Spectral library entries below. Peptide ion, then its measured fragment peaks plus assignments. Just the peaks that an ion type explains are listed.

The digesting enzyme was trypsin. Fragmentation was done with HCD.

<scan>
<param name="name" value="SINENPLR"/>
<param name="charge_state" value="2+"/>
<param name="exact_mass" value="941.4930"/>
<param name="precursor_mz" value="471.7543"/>
<mass>173.128 175.119 201.123 211.144 216.098 226.081 244.092 315.166 358.136 368.228 385.254 482.273 499.297 610.334 628.337 724.377 725.357 742.382</mass>
<y>99 11 12 2 4 3 6 3 3 10 21 6 21 2 16 1 16 100</y>
<ion>"a(2)" "y(1)" "b(2)" "PL internal" "NE-CO internal" "NE-H2O internal" "NE internal" "b(3)" "NEN internal" "y(3)-NH3" "y(3)" "y(4)-NH3" "y(4)" "y(5)-H2O" "y(5)" "y(6)-H2O" "y(6)-NH3" "y(6)"</ion>
</scan>
Chance of being right: 0.99

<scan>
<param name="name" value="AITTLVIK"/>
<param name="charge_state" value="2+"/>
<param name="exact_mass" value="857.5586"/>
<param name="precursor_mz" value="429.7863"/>
<mass>147.113 157.133 175.108 185.092 185.128 185.165 187.144 203.102 213.159 215.139 242.187 260.197 298.176 314.206 316.186 326.243 359.265 369.215 385.263 415.254 420.782 472.350 573.396 581.368 656.440 674.444 787.535</mass>
<y>12 100 2 8 19 4 3 7 4 6 3 25 32 6 26 1 12 2 1 29 1 10 11 2 2 80 2</y>
<ion>"y(1)" "a(2)" "TT-CO internal" "TT-H2O internal" "b(2)" "LV-CO internal" "IT-CO internal" "TT internal" "LV internal" "IT internal" "y(2)-H2O" "y(2)" "ITT-H2O internal" "TLV internal" "ITT internal" "LVI internal" "y(3)" "b(4)-H2O" "y(7)-H2O 2+" "TTLV internal" "p-H2O 2+" "y(4)" "y(5)" "b(6)-H2O" "y(6)-H2O" "y(6)" "y(7)"</ion>
</scan>
Chance of being right: 0.99

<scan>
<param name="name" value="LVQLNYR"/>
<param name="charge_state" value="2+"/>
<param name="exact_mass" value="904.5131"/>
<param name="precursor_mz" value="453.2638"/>
<mass>158.092 175.119 185.165 213.159 228.134 242.150 250.119 278.114 321.157 338.182 341.218 435.198 548.286 565.308 676.345 693.368 792.437</mass>
<y>2 18 71 13 6 2 2 1 2 25 5 11 1 40 27 100 18</y>
<ion>"y(1)-NH3" "y(1)" "a(2)" "b(2)" "VQ internal" "QL internal" "NY-CO internal" "NY internal" "y(2)-NH3" "y(2)" "b(3)" "y(3)-NH3" "y(4)-NH3" "y(4)" "y(5)-NH3" "y(5)" "y(6)"</ion>
</scan>
Chance of being right: 0.99

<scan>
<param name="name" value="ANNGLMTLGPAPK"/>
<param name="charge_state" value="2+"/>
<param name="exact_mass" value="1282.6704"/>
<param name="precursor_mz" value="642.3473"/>
<mass>147.113 169.061 186.087 226.155 244.166 282.120 412.256 469.280 582.366 683.409 814.448 927.533 984.556</mass>
<y>100 24 18 13 58 17 25 72 46 89 93 25 19</y>
<ion>"y(1)" "b(2)-NH3" "b(2)" "y(2)-H2O" "y(2)" "b(3)-H2O" "y(4)" "y(5)" "y(6)" "y(7)" "y(8)" "y(9)" "y(10)"</ion>
</scan>
Chance of being right: 0.90

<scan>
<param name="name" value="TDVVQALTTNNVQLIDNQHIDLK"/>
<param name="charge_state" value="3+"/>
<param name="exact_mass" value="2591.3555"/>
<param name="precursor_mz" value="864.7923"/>
<mass>147.113 171.149 189.087 199.144 200.103 216.098 217.082 228.134 229.093 260.197 288.155 298.140 299.171 313.187 316.150 327.203 328.162 330.140 341.219 375.224 387.225 397.207 415.219 429.206 431.187 488.310 543.281 596.298 614.315 625.368 753.423 850.434 867.468 882.966 883.465 924.981 933.490 964.489 982.494 990.027 990.526 1017.038 1025.545 1078.554 1080.573 1081.078 1095.579 1191.637 1208.663 1318.713 1319.701 1336.724 1435.786 1549.836 1663.885 1764.912</mass>
<y>10 8 10 6 8 6 61 23 6 27 12 5 13 7 100 5 5 5 6 22 9 5 17 4 6 10 6 5 13 20 6 5 25 5 8 5 9 4 50 6 9 5 8 6 5 12 38 7 35 8 30 29 14 9 6 5</y>
<ion>"y(1)" "VV-CO internal" "a(2)" "VV internal" "QA internal" "TN internal" "b(2)" "VQ internal" "NN internal" "y(2)" "a(3)" "b(3)-H2O" "VQA internal" "y(5) 2+" "b(3)" "VVQ internal" "NNV internal" "TNN internal" "VQL internal" "y(3)" "a(4)" "b(4)-H2O" "b(4)" "TNNV internal" "TTNN internal" "y(4)" "b(5)" "b(6)-H2O" "b(6)" "y(5)" "y(6)" "y(7)-NH3" "y(7)" "y(15) 2+" "y(15) 2+ M+1" "y(16)-NH3 2+" "y(16) 2+" "y(8)-H2O" "y(8)" "y(17) 2+" "y(17) 2+ M+1" "y(18)-NH3 2+" "y(18) 2+" "y(9)-NH3" "y(19)-H2O 2+" "y(19)-H2O 2+ M+1" "y(9)" "y(10)-NH3" "y(10)" "y(11)-H2O" "y(11)-NH3" "y(11)" "y(12)" "y(13)" "y(14)" "y(15)"</ion>
</scan>
Chance of being right: 0.99